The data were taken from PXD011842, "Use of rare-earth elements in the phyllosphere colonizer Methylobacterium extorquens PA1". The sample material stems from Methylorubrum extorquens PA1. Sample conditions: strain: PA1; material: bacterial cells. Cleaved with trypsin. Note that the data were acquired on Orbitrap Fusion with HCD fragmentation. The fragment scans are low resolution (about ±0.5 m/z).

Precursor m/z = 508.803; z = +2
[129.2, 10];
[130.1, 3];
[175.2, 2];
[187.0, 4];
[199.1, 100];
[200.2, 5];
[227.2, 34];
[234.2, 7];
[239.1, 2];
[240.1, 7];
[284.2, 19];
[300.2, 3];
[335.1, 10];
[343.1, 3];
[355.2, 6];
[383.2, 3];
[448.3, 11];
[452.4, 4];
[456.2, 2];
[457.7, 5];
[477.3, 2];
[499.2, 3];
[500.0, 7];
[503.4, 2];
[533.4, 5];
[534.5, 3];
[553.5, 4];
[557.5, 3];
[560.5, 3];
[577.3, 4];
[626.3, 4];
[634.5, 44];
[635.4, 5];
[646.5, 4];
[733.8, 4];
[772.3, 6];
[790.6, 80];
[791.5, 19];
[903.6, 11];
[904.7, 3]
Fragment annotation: {"234.2": "y2+", "335.1": "y3+", "448.3": "y4+", "577.3": "y5+", "634.5": "y6+", "790.6": "y8+", "903.6": "y9+", "452.4": "y9++", "227.2": "b2+", "284.2": "b3+", "383.2": "b4+", "129.2": "y1-H2O+", "772.3": "y8-H2O+", "199.1": "a2+", "355.2": "a4+", "635.4": "y6+ isotope", "791.5": "y8+ isotope", "904.7": "y9+ isotope"}
Candidate: LLGVGELTSK
Estimated probability: 0.99
Calculated mass: 1015.5914 Da
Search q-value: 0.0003
Source protein: Large ribosomal subunit protein uL15 (rplO, A9W4S1)
Residues: 116-125
Organism: Methylorubrum extorquens
Measured neutral mass: 1015.591 Da